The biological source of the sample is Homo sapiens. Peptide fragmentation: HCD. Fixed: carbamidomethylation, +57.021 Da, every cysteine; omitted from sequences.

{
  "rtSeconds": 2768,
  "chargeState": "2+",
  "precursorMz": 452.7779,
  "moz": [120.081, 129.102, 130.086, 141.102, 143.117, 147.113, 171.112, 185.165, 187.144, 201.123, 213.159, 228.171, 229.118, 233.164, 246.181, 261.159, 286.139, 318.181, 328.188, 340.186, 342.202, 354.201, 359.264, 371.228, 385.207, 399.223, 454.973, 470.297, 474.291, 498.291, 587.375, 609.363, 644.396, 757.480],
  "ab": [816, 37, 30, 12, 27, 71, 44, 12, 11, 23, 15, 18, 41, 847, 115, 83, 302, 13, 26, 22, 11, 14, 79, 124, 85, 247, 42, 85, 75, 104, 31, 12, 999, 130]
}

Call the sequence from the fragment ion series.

The precursor sits at m/z 452.7779 with charge 2+, so the neutral mass is 903.541 Da.

y ions in order from the C-terminus, measured from water plus a proton (19.018):
y1 147.113: +128.095 = K
y2 246.181: +99.068 = V
y3 359.264: +113.083 = L/I
y4 474.291: +115.027 = D
y5 587.375: +113.084 = L/I
y6 644.396: +57.021 = G
y7 757.480: +113.084 = L/I
Difference between MH+ and the last y ion: 147.07 = F

b-ion ladder, read starting at the N-terminus, from a single proton (1.007):
b2 261.159: +260.152 = a gap that could be F + L/I
b3 318.181: +57.022 = G

FIGIDLVK is the matched peptide, and its calculated mass is 903.543 Da. The masses do not tell L from I, so that choice is not read from the ladders.

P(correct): 99%
Fragment ions: 120.081 [imm F] | 129.102 [y1-H2O] | 130.086 [y1-NH3] | 143.117 [int IG-CO] | 147.113 [y1] | 171.112 [int IG] | 185.165 [int LV-CO] | 201.123 [int ID-CO] | 213.159 [int LV] | 228.171 [y2-H2O] | 229.118 [int ID] | 233.164 [a2] | 246.181 [y2] | 261.159 [b2] | 286.139 [int GID] | 318.181 [b3] | 328.188 [int DLV] | 342.202 [int IDL] | 359.264 [y3] | 399.223 [int IGID] | 474.291 [y4] | 587.375 [y5] | 644.396 [y6] | 757.480 [y7]